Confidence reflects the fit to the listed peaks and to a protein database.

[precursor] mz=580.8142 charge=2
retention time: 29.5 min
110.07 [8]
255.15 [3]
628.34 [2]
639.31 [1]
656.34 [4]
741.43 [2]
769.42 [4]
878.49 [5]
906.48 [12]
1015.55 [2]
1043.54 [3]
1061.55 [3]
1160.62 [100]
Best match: RLEQELHHV
Posterior probability: 0.80
Close rivals: QREELLHHV (confidence 0.20)
More than one peptide fits the precursor and some of the fragments.
Neutral mass: 1159.614 Da
Ions assigned, taking the likeliest candidate: 110.07 H immonium; 255.15 y2; 628.34 a5; 639.31 b5-NH3; 656.34 b5; 741.43 a6; 769.42 b6; 878.49 a7; 906.48 b7; 1015.55 a8; 1043.54 b8; 1160.62 precursor

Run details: The sample derives from Homo sapiens. Conditions of this sample: run type: fraction series; strain: SK-N-MC expressing HLA-A*02:01; material: cells; health: Ewing sarcoma; treatment: untreated; extract: HLA class I peptides (bb7.2 immunoprecipitation); fraction: 4. Enzyme: none (no digestion step). Instrument | Orbitrap Fusion.